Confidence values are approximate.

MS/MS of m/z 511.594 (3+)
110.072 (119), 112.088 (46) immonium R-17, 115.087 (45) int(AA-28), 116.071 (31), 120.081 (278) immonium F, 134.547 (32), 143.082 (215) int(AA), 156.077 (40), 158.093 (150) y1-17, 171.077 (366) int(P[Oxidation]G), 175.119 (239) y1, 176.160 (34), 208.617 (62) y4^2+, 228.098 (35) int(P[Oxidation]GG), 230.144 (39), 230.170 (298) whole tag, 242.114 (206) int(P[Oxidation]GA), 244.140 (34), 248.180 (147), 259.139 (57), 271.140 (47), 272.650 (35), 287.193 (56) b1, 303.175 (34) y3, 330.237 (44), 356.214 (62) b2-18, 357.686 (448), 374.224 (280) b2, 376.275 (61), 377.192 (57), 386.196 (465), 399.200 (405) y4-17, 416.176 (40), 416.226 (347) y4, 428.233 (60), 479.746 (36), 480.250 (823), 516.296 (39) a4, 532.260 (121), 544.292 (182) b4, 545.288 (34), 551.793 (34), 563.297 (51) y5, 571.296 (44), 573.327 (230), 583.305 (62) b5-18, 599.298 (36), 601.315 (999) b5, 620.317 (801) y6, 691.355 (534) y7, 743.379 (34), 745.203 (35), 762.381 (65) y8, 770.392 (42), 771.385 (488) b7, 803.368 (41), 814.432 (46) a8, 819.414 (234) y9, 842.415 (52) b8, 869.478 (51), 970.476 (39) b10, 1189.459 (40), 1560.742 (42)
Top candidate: [TMT6plex]-GSP[Oxidation]GGP[Oxidation]GAAGFP[Oxidation]GAR [0.75]

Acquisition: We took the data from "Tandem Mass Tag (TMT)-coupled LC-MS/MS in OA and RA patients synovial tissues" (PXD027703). The specimen is from Homo sapiens. Conditions of this sample: run type: fraction series; material: synovial tissue; mixed groups: rheumatoid arthritis pools and osteoarthritis pools; extract: high pH reversed-phase peptide fraction. Proteolysis was carried out with trypsin. The measurements used Q Exactive as the mass spectrometer and HCD for fragmentation.